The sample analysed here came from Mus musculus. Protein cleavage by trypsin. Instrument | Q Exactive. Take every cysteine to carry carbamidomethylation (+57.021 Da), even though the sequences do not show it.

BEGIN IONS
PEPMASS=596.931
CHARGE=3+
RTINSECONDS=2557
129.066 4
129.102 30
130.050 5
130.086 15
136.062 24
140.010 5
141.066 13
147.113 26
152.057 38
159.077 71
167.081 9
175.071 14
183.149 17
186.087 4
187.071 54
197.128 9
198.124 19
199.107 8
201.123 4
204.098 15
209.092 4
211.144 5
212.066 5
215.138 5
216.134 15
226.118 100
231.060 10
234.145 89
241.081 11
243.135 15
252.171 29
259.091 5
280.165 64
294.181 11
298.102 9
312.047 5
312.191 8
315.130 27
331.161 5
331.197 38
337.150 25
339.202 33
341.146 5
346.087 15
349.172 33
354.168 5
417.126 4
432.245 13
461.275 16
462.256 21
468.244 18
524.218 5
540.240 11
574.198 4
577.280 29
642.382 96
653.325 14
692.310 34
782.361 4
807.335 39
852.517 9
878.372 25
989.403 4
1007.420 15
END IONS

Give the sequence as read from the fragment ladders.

The precursor ion at m/z 596.931 carries charge 3+, so its neutral mass is 1787.771 Da.

In the y series, reading runs from the C-terminus and begins at water plus a proton (19.018):
y1 147.113: +128.095 = K
y2 234.145: +87.032 = S
y3 349.172: +115.027 = D
y4 462.256: +113.084 = L/I
y5 577.280: +115.024 = D
y6 692.310: +115.030 = D
y7 807.335: +115.025 = D
y8 878.372: +71.037 = A
y9 1007.420: +129.048 = E
Last y ion to MH+: 781.36 = residues left unassigned

b fragments, read from the N-terminus, starting with one proton (1.007):
b? 187.071: +186.064 = a mass that would fit W, or A + D, or E + G
b? 315.130: +128.059 = Q
b? 540.240: +225.110 = a mass that would fit P + Q
b? 653.325: +113.085 = L/I
b? 782.361: +129.036 = E

That gives [186.064]Q[225.110]LEEADDDLDSK; these steps do not settle the rest. Read L as L or I.

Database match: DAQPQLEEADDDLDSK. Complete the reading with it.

Gap 186.064 -> DA (186.064)
Gap 225.110 -> PQ (225.111)
The whole peptide comes to 1787.770 Da, against 1787.771 measured.

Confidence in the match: secure
Annotated peaks: 129.102 = y1-H2O; 130.086 = y1-NH3; 147.113 = y1; 159.077 = a2; 187.071 = b2; 198.124 = int. QP-CO; 215.138 = int. LE-CO; 216.134 = y2-H2O; 226.118 = int. QP; 231.060 = int. DD; 234.145 = y2; 241.081 = int. EE-H2O; 243.135 = int. LE; 259.091 = int. EE; 298.102 = b3-NH3; 315.130 = b3; 331.161 = y3-H2O; 339.202 = int. PQL; 346.087 = int. DDD; 349.172 = y3; 417.126 = int. ADDD; 462.256 = y4; 468.244 = int. PQLE; 540.240 = b5; 577.280 = y5; 653.325 = b6; 692.310 = y6; 782.361 = b7; 807.335 = y7; 878.372 = y8; 989.403 = y9-H2O; 1007.420 = y9